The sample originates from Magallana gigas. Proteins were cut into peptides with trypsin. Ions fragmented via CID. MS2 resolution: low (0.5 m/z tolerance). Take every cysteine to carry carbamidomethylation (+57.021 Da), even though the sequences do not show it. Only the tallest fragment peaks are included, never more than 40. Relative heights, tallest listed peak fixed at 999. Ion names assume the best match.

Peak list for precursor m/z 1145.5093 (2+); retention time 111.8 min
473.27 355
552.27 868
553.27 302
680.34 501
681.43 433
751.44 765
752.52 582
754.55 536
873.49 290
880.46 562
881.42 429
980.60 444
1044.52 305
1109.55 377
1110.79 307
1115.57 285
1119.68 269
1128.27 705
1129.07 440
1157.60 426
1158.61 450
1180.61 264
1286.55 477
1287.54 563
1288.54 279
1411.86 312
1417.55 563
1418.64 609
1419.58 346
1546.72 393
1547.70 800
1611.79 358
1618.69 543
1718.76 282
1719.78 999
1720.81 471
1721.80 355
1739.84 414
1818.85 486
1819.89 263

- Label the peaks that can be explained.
  b4 at 473.27 | y4 at 552.27 | y4 M+1 at 553.27 | y6 at 680.34 | y7 at 751.44 | b8 at 873.49 | y8 at 880.46 | b10-H2O at 1115.57 | y10 at 1157.60 | y11 at 1286.55 | y12 at 1417.55 | y12 M+1 at 1418.64 | y13 at 1546.72 | y15 at 1718.76

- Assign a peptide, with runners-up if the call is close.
  VCNVVTAEMENYEAGAYVDR 99%

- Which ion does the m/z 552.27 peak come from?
  m/z 552.27 is y4: the last 4 residues (YVDR), charge 1+.

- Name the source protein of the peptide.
  Catenin alpha-2 (CGI_10024442, K1QV87), residues 550 to 569; it is shared, with other genes numbering 5.